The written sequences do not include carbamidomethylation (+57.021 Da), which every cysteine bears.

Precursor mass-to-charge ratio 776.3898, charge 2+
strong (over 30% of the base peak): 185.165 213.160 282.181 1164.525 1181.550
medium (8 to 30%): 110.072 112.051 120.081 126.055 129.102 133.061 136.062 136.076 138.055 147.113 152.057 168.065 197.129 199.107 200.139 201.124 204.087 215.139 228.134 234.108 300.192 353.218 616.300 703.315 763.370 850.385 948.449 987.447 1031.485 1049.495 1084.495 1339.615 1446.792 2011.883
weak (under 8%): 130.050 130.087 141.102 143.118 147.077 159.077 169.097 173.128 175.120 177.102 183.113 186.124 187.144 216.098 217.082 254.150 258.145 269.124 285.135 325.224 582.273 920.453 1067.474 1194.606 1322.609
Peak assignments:
y10	1181.55
a2	185.17
b2	213.16
b3-H2O	282.18
y10-NH3	1164.53
b3	300.19
y8	987.45
y9	1084.50
immonium F	120.08
immonium H	110.07
y12	1339.62
y2	234.11
y6	703.32
b4-H2O	353.22
int LS	201.12
y7	850.39
y1	133.06
int PPHFH	616.30
int PPHFHF	763.37
int LS-CO	173.13
int SA	159.08
int AP-CO	141.10
y2-H2O	216.10
int HF	285.14
y9-NH3	1067.47
y2-NH3	217.08
int LS-H2O	183.11
y10-H2O(2+)	582.27
int AP	169.10
Interpretation: VLSAPPHFHFGQTN
Probability: 0.99
PTMs: none | Theoretical neutral mass: 1550.7630 Da | Error: +1.3 ppm | Bond coverage: 9 of 13 | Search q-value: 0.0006 | Neutral mass: 1550.765 Da | Cleavage: one end was not made by the enzyme | Stretches of unproven order: V1-L2, H9-Q12

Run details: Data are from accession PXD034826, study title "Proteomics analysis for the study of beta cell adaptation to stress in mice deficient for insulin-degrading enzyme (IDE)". The sample under study is from Mus musculus. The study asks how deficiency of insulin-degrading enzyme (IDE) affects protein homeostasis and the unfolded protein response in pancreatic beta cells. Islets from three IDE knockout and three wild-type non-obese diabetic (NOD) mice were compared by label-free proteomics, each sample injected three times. The sample: strain: NOD; material: pancreatic islets. The protease here was trypsin. Instrument for these spectra: timsTOF. These are deconvoluted peaks, so an ion of higher charge, the precursor included, can appear at its 1+ m/z.